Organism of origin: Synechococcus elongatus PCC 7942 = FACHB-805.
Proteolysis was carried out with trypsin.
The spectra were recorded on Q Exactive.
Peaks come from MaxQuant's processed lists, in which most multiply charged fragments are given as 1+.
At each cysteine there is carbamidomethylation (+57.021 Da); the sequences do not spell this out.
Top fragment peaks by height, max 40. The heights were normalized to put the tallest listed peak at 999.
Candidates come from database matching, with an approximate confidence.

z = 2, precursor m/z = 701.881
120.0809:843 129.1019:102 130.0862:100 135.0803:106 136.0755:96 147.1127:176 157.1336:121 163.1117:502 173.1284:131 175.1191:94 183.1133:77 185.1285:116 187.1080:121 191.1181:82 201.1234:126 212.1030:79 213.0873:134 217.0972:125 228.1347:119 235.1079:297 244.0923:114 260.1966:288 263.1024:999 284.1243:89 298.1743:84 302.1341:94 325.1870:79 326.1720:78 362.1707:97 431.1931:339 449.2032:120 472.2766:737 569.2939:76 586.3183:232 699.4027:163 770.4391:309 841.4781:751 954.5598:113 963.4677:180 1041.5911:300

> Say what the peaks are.
147.1127	y1
260.1966	y2
472.2766	y4
586.3183	y5
699.4027	y6
770.4391	y7
841.4781	y8
954.5598	y9
1041.5911	y10
263.1024	b2
362.1707	b3
449.2032	b4
129.1019	y1-18
130.0862	y1-17
569.2939	y5-17
431.1931	b4-18
235.1079	a2
157.1336	internal IA-28
173.1284	internal SI-28
183.1133	internal SI-18
185.1285	internal IA
187.1080	internal VS
201.1234	internal SI
212.1030	internal NP
213.0873	internal PD
228.1347	internal LN
284.1243	internal DVS-18
302.1341	internal DVS
325.1870	internal LNP
326.1720	internal PDL
120.0809	imm(F)

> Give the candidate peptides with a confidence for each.
  FDVSIAALNPDLK (secure, 99%)